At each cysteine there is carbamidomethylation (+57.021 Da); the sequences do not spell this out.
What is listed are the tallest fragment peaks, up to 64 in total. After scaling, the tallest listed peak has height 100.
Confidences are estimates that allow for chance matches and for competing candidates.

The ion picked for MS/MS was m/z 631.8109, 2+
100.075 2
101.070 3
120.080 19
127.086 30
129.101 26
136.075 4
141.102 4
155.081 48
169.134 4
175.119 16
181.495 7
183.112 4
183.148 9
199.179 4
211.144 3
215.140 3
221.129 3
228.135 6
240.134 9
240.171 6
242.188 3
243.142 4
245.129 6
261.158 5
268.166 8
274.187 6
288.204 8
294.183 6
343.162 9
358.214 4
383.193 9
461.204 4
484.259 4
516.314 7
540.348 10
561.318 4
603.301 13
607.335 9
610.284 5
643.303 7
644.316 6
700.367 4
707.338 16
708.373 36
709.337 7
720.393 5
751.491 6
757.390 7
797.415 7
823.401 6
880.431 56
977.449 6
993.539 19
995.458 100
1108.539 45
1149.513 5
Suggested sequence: GPLDGDTFWVR
Probability correct: 0.99
Modified residues: none; Molecular formula: C58H83N15O17; Monoisotopic mass: 1261.6091 Da; Error: -1.5 ppm; Intensity explained: 58%; Cleavages seen: 8 of 10; Protein: WD domain, G-beta repeat-containing protein (TGME49_248290, S8G9M5); Protein's organism: Toxoplasma gondii; Stretches of unproven order: D6-T7, F8-W9
Assignments:
100.075 2 unassigned
101.070 3 unassigned
120.080 19 imm. F
127.086 30 a2+
129.101 26 unassigned
136.075 4 unassigned
141.102 4 unassigned
155.081 48 b2+
169.134 4 unassigned
175.119 16 y1+
181.495 7 unassigned
183.112 4 unassigned
183.148 9 internal PL-CO
199.179 4 unassigned
211.144 3 internal PL
215.140 3 unassigned
221.129 3 unassigned
228.135 6 unassigned
240.134 9 unassigned
240.171 6 a3+
242.188 3 unassigned
243.142 4 unassigned
245.129 6 unassigned
261.158 5 unassigned
268.166 8 b3+
274.187 6 y2+
288.204 8 unassigned
294.183 6 unassigned
343.162 9 unassigned
358.214 4 unassigned
383.193 9 b4+
461.204 4 unassigned
484.259 4 unassigned
516.314 7 unassigned
540.348 10 unassigned
561.318 4 unassigned
603.301 13 y10++
607.335 9 y4+
610.284 5 unassigned
643.303 7 unassigned
644.316 6 unassigned
700.367 4 unassigned
707.338 16 unassigned
708.373 36 unassigned
709.337 7 unassigned
720.393 5 unassigned
751.491 6 unassigned
757.390 7 unassigned
797.415 7 unassigned
823.401 6 y6+
880.431 56 y7+
977.449 6 y8-H2O+
993.539 19 unassigned
995.458 100 y8+
1108.539 45 y9+
1149.513 5 unassigned

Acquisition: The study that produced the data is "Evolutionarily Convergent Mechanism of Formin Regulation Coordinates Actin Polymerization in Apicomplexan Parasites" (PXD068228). The specimen is from Toxoplasma gondii ME49. The sample: strain: ME49; extract: in-gel tryptic digest. The protein sample was treated with trypsin for digestion. The measurements were made on Orbitrap Eclipse.